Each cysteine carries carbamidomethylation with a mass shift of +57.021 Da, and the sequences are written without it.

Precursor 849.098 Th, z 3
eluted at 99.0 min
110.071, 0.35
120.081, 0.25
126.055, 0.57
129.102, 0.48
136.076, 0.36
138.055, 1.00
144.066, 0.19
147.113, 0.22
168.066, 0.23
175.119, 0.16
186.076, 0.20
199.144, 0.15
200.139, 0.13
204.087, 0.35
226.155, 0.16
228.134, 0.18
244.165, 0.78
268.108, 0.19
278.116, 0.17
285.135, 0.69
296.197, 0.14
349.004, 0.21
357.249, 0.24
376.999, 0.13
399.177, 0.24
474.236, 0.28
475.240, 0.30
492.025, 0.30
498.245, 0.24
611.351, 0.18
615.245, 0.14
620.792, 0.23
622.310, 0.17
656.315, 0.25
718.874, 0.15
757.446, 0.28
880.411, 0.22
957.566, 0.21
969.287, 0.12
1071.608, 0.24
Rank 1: FHNVKPECLDAYNSLTEAVLPK
Match confidence: 99%
Modified residues: only the fixed ones
Molecular formula: C114H177N29O35S
Matched intensity: 48%
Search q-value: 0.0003
From protein: Nipsnap homolog 1 (NIPSNAP1, A0A3Q1N363)
Residues: 156-177
Species: Bos taurus
Observed mass: 2544.272 Da
Specificity: one end was not made by the enzyme
Stretches of unproven order: F1-H2, K5-D10, S14-L15, T16-V19
Peak labels: [(147.113, "y1"), (244.165, "y2"), (357.249, "y3"), (757.446, "y7"), (957.566, "y9"), (1071.608, "y10"), (285.135, "b2"), (399.177, "b3"), (498.245, "b4"), (620.792, "b10++"), (656.315, "b11++"), (129.102, "y1-H2O"), (226.155, "y2-H2O"), (615.245, "int(PECLD)"), (110.071, "immonium H"), (120.081, "immonium F"), (136.076, "immonium Y")]

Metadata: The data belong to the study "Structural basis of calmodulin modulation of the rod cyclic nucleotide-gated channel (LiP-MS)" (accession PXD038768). Derived from Bos taurus. Rod outer segments in LiP buffer, calmodulin titration, 5 min proteinase K or water, boiled, deoxycholate, TCEP/iodoacetamide, trypsin/Lys-C, C18 cleanup; Easy-nLC 1200 C18 120 min gradient, Orbitrap Exploris 480, 41-window DIA; pooled DDA for library. Experimental condition: material: rod outer segment membranes. The digest was prepared with trypsin. MS2 spectra: HCD, acquired on Orbitrap Exploris 480.